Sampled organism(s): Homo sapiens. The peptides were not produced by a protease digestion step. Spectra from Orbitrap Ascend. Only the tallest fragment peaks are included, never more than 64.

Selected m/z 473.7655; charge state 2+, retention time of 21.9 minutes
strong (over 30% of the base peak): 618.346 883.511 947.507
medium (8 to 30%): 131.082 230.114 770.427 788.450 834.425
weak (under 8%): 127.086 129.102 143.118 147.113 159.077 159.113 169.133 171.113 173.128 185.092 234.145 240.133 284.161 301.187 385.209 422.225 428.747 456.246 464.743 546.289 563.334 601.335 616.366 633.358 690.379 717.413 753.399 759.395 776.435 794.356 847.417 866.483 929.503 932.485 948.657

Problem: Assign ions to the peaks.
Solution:
mz,ion
147.11,y1
234.15,y2
422.23,y4
618.35,y6
717.41,y7
788.45,y8
159.08,b2
230.11,b3
129.10,y1-18
131.08,a2
284.16,PVS internal
385.21,PVST internal

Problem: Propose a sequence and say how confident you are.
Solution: SAAVPVSTSK [high, 99%]

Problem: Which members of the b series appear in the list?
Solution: b2 and b3.

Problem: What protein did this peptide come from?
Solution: Clathrin coat assembly protein AP180 (SNAP91, O60641), residues 335 to 344.

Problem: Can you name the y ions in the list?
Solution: y1, y2, y4, y6, y7 and y8.